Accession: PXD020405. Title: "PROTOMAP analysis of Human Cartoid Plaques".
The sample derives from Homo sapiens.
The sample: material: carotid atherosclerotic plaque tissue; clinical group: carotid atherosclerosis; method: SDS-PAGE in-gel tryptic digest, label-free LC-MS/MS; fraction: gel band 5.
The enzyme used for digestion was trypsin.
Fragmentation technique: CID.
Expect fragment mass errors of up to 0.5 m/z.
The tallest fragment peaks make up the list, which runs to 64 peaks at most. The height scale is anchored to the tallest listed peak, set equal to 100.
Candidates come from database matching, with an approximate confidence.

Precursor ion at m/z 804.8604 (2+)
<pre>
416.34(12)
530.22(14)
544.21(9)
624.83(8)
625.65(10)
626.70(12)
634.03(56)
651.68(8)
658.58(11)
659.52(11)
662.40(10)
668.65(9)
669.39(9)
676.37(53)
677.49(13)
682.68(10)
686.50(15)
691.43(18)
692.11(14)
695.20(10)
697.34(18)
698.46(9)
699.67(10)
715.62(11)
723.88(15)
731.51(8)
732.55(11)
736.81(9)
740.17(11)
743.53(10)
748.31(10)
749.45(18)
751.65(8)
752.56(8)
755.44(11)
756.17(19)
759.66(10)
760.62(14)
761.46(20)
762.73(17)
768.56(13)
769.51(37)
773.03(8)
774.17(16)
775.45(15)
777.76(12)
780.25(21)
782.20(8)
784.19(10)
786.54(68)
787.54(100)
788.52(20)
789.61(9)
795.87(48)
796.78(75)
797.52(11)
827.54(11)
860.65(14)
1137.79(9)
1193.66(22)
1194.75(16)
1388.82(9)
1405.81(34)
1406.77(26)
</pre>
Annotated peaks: 416.34: y4 | 530.22: y5 | 686.50: y6 | 860.65: y7 | 1137.79: y9 | 634.03: y10^2 | 691.43: y11^2 | 749.45: b6 | 1193.66: b9 | 1405.81: b11 | 624.83: y10-18^2 | 731.51: b6-18 | 795.87: precursor-18^2 | 796.78: precursor-17^2 | 1194.75: b9 M+1 | 1406.77: b11 M+1
Possible sequences:
1) NLDENYC[Propionamide]RNPDGK, probability 90%
Modified residues: propionamide on C7
Mass error: +4.0 ppm
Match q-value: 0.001
Protein: Plasminogen (PLG, P00747)
Protein positions: 318-330
Taxon: Homo sapiens
Observed mass: 1607.706 Da